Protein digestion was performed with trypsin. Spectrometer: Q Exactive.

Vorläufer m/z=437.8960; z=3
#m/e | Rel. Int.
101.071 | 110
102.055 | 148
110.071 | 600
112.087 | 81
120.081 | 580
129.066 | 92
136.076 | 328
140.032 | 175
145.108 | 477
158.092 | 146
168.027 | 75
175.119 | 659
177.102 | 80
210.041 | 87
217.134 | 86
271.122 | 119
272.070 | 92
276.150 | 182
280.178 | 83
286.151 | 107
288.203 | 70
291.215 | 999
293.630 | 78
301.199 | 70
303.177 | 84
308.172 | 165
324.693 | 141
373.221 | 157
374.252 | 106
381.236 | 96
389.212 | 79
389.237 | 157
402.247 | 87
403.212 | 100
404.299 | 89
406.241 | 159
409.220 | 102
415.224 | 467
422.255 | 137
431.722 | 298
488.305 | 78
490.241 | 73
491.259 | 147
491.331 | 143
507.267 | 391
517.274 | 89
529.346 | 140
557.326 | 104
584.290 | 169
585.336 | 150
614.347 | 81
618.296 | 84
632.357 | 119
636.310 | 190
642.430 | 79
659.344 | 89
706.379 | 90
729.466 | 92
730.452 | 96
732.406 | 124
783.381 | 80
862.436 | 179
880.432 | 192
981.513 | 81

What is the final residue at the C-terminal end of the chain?
It is arginine (R).

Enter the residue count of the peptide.
9 amino acid residues.

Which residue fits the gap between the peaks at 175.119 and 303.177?
The gap is 128.058, which matches glutamine (Q), residue mass 128.059.

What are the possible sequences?
[+144.1021]-MRPFEGFQR 99%

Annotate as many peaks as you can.
175.119 = y1 | 303.177 = y2 | 507.267 = y4 | 636.310 = y5 | 783.381 = y6 | 880.432 = y7 | 276.150 = b1 | 403.212 = b5^2 | 862.436 = b6 | 431.722 = b6^2 | 158.092 = y1-17 | 286.151 = y2-17 | 490.241 = y4-17 | 618.296 = y5-18 | 415.224 = b2-17 | 659.344 = b4-17 | 101.071 = Imm-Q | 102.055 = Imm-E | 112.087 = Imm-R-17 | 120.081 = Imm-F | 145.108 = tag ion

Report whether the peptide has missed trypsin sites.
No, none.

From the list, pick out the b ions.
b1, b5 and b6.